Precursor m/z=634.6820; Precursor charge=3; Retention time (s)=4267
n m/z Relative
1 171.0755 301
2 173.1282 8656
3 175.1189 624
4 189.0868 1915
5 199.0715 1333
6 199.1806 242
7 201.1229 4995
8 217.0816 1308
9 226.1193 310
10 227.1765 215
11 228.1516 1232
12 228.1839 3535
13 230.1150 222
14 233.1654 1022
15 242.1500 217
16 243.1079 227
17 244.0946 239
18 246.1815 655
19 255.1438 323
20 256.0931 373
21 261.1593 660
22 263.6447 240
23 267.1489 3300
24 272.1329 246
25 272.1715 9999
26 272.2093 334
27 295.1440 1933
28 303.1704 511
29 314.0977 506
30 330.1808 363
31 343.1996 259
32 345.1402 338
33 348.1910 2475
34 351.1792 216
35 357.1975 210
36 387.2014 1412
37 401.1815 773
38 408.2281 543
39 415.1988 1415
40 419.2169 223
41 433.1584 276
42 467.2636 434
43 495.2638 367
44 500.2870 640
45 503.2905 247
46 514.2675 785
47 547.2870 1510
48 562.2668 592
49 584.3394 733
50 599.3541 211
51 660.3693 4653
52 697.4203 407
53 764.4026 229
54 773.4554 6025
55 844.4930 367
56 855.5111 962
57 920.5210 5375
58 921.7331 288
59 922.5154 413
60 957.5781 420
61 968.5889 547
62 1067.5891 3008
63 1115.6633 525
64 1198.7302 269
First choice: DTDTGALLFIGK[+57.0215]ILDPR
Match probability: 70%
Could also be: -
Measured neutral mass: 1901.024 Da
Identified fragments: 175.1189 -> y1 +R | 272.1715 -> y2 +P | 387.2014 -> y3 +D | 500.2870 -> y4 +L | 855.5111 -> y7 +GK[+57.0215]I | 968.5889 -> y8 +I | 1115.6633 -> y9 +F | 217.0816 -> b2 +DT | 433.1584 -> b4 +DT | 255.1438 -> y2-NH3 | 199.0715 -> b2-H2O | 314.0977 -> b3-H2O | 189.0868 -> a2 | 230.1150 -> int(TGA) | 242.1500 -> int(GAL) | 343.1996 -> int(TGAL) | 345.1402 -> int(DTGA)

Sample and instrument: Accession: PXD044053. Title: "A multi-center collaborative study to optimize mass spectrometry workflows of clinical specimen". The specimen is from Homo sapiens. For digestion, trypsin was used. Peptide fragmentation: HCD.